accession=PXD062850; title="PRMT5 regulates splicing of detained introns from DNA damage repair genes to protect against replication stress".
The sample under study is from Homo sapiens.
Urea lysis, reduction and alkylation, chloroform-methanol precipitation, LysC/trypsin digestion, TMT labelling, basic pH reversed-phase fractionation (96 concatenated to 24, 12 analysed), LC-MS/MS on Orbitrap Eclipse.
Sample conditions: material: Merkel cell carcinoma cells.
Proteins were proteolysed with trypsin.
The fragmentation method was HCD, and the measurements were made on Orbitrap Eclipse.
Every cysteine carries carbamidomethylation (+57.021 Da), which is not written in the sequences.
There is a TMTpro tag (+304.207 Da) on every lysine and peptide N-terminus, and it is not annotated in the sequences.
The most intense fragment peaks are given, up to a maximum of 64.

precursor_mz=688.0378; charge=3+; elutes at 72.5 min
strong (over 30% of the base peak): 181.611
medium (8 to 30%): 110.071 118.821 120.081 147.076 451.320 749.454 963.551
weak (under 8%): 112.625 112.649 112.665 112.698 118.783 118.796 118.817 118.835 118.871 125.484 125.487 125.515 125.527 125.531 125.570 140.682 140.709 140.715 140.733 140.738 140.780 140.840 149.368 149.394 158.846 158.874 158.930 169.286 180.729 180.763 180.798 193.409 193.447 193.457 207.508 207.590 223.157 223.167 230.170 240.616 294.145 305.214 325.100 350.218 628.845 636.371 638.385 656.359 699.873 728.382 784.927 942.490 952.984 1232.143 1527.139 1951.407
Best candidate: IMSLVDPNHSGLVTFQ, probability 99%
Molecular formula: C86[13C]7H149N21[15N]2O27S
Calculated monoisotopic mass: 2061.0890 Da
Error: +1.3 ppm
Share of listed intensity explained: 20%
Backbone bonds with an ion: 9 of 15
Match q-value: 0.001
Neutral mass: 2061.092 Da
Peptide ends: one end was not made by the enzyme
Order taken from the database: I1-S3, V5-D6, P7-H9, V13-T14
Peak annotations:
  110.071 Imm-H
  120.081 Imm-F
  147.076 y1
  294.145 y2
  305.214 tag ion
  636.371 b3
  656.359 b9 2+
  699.873 b10 2+
  728.382 b11 2+
  749.454 b4
  784.927 b12 2+
  963.551 b6